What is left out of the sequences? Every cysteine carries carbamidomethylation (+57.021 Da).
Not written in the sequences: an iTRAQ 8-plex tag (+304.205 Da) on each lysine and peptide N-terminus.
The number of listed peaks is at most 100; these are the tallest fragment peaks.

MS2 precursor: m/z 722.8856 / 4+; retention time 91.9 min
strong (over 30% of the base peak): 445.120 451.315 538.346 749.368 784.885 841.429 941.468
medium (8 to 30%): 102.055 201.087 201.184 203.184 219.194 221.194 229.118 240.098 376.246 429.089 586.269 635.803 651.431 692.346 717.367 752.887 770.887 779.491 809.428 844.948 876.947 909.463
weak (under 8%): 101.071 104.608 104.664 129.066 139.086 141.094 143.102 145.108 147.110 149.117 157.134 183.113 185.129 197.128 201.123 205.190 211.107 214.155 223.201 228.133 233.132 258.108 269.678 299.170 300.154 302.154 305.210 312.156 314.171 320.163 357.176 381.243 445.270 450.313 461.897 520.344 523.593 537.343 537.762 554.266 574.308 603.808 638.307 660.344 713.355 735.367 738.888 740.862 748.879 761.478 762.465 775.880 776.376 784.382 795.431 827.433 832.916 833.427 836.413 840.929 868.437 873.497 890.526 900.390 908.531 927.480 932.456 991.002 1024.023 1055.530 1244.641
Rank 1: AM[+15.9949]DFDRDVLNALAEVEQLSK (prob. 0.99)
Modifications: oxidation on M2 | Chemical formula: C111[13C]14H206N32[15N]2O41S | From protein: Laminin subunit beta-1 (Lamb1, A0A8I5ZQ25) | Location: 1492-1511 | Measured neutral mass: 2887.513 Da | Order not shown by the fragments: M2-D3, F4-D7
Peaks accounted for: [(451.315, "y1"), (538.346, "y2"), (269.678, "y2 2+"), (651.431, "y3"), (779.491, "y4"), (908.531, "y5"), (376.246, "b1"), (638.307, "b3"), (586.269, "b7 2+"), (635.803, "b8 2+"), (692.346, "b9 2+"), (749.368, "b10 2+"), (784.885, "b11 2+"), (841.429, "b12 2+"), (876.947, "b13 2+"), (941.468, "b14 2+"), (991.002, "b15 2+"), (1055.530, "b16 2+"), (520.344, "y2-H2O"), (761.478, "y4-H2O"), (762.465, "y4-NH3"), (381.243, "y4-H2O 2+"), (890.526, "y5-H2O"), (574.308, "b3-CH4SO"), (836.413, "b5-CH4SO"), (740.862, "b10-NH3 2+"), (775.880, "b11-H2O 2+"), (776.376, "b11-NH3 2+"), (832.916, "b12-NH3 2+"), (868.437, "b13-NH3 2+"), (932.456, "b14-H2O 2+"), (157.134, "int(AL-CO)"), (183.113, "int(LS-H2O)"), (185.129, "int(AL)"), (201.087, "int(AE)"), (201.123, "int(LS)"), (211.107, "int(EV-H2O)"), (228.133, "int(LN)"), (229.118, "int(EV)"), (240.098, "int(EQ-H2O)"), (258.108, "int(EQ)"), (299.170, "int(LNA)"), (300.154, "int(AEV)"), (314.171, "int(LAE)"), (357.176, "int(VEQ)"), (101.071, "imm(Q)"), (102.055, "imm(E)"), (305.210, "whole tag"), (833.427, "b12-NH3 2+ isotope")]

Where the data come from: The sample was obtained from Rattus rattus. Experimental condition: material: INS-1E insulinoma cells; strain: INS-1E. Peptides were generated by digestion with trypsin. Spectra were recorded on LTQ Orbitrap Velos using HCD fragmentation.